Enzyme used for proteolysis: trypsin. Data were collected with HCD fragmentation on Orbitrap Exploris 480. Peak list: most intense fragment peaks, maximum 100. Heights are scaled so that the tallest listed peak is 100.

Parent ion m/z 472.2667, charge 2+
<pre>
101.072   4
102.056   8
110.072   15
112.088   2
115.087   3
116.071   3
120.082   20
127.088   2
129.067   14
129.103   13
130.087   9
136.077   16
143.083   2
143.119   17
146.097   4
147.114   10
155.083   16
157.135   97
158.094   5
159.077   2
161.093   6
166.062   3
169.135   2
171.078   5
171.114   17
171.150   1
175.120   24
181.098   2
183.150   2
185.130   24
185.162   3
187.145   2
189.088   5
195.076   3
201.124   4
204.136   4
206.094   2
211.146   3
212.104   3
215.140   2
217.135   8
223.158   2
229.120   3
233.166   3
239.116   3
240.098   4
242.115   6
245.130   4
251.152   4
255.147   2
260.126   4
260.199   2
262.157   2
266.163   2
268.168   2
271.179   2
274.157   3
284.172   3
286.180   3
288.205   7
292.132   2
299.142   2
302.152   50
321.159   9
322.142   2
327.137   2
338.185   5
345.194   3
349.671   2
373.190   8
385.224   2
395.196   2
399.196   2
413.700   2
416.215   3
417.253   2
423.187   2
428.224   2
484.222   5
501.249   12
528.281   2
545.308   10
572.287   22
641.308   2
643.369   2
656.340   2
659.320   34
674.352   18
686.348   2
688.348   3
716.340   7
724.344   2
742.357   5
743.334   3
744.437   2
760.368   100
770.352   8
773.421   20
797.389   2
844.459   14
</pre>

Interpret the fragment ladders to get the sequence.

The precursor at m/z 472.2667 with charge 2+ has a neutral mass of 942.519 Da.

y series, reading in from the C-terminus, initial value water plus a proton (19.018):
y1 175.120: +156.102 = R
y2 288.205: +113.085 = L/I
y3 417.253: +129.048 = E
y4 545.308: +128.055 = Q
y5 674.352: +129.044 = E
y6 773.421: +99.069 = V
y7 844.459: +71.038 = A
End of the y ladder to MH+: 99.07 = V

Peptide match VAVEQELR; calc. mass 942.513 Da. The ladders do not distinguish L from I.

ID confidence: confident
Assignments: 101.072 = immonium Q; 102.056 = immonium E; 112.088 = immonium R-NH3; 143.119 = a2; 158.094 = y1-NH3; 171.114 = b2; 175.120 = y1; 271.179 = y2-NH3; 288.205 = y2; 417.253 = y3; 528.281 = y4-NH3; 545.308 = y4; 656.340 = y5-H2O; 674.352 = y5; 773.421 = y6; 844.459 = y7